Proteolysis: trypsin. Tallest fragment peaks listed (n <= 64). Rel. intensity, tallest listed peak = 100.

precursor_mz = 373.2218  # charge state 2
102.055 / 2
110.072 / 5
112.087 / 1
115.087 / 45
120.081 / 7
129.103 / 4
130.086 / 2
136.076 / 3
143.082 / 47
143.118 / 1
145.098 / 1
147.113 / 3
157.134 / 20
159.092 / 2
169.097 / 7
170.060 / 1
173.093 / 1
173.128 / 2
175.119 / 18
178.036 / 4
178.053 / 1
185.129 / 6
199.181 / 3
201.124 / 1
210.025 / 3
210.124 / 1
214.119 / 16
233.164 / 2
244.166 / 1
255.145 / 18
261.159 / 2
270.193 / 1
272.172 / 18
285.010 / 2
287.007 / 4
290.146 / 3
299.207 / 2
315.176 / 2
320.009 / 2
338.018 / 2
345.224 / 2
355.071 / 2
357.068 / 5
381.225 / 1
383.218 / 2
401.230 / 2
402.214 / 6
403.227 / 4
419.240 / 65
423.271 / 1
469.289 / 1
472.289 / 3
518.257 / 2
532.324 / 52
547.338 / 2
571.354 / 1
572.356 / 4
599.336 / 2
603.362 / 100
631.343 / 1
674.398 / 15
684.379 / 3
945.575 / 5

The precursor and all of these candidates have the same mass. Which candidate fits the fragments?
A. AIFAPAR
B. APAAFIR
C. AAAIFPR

C fits best.

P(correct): 0.99
Assignments:
| m/z | ion |
|---|---|
| 112.087 | R-NH3 immonium |
| 115.087 | a2 |
| 120.081 | F immonium |
| 143.082 | b2 |
| 157.134 | int(AI-CO) |
| 175.119 | y1 |
| 185.129 | int(AI) |
| 214.119 | b3 |
| 233.164 | int(IF-CO) |
| 255.145 | y2-NH3 |
| 261.159 | int(IF) |
| 272.172 | y2 |
| 401.230 | y3-H2O |
| 402.214 | y3-NH3 |
| 419.240 | y3 |
| 532.324 | y4 |
| 603.362 | y5 |
| 674.398 | y6 |